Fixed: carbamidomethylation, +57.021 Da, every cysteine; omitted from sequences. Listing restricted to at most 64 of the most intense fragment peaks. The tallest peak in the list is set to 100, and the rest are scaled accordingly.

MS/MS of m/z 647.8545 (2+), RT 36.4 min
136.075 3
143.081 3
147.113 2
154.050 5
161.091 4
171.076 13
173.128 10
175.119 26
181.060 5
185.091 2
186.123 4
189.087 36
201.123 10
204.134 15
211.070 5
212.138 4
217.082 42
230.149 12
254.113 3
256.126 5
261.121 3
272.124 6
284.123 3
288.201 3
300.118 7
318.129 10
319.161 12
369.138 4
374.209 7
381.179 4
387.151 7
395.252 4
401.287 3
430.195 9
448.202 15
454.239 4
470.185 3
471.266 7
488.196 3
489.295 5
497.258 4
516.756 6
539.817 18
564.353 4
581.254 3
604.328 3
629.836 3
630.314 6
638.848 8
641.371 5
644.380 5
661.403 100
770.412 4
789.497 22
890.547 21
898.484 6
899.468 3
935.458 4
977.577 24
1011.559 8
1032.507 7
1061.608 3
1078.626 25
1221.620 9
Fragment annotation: 661.403: y5, 217.082: b2, 189.087: a2, 175.119: y1, 1078.626: y9, 977.577: y8, 789.497: y6, 890.547: y7, 539.817: y9^2+, 230.149: int TK, 318.129: b3, 638.848: prec-H2O^2+, 374.209: int PYL, 300.118: b3-H2O, 387.151: b4-H2O, 489.295: y8^2+, 644.380: y5-NH3, 212.138: int TK-H2O, 564.353: y4, 395.252: y6^2+, 136.075: imm. Y, 488.196: b5-H2O, 261.121: int PY, 288.201: y2, 1061.608: y9-NH3, 401.287: y3
Rank 1: SETSTKPYLIR
Reliability: 0.99
Next best: none
PTMs: none | Theoretical neutral mass: 1293.6929 Da | Precursor mass error: +1.2 ppm | Share of listed intensity explained: 65% | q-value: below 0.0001 | Source protein: ClpXP protease specificity-enhancing factor (sspB, Q1LIC8) | Location: 2-12 | Taxon: Cupriavidus metallidurans

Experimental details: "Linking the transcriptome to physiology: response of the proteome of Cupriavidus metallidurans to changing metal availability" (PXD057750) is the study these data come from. Origin (species): Cupriavidus metallidurans CH34. The sample: medium: Tris-buffered mineral salt medium with sodium gluconate. Cleavage enzyme: trypsin. Fragmentation by HCD; spectra measured on Orbitrap Exploris 480.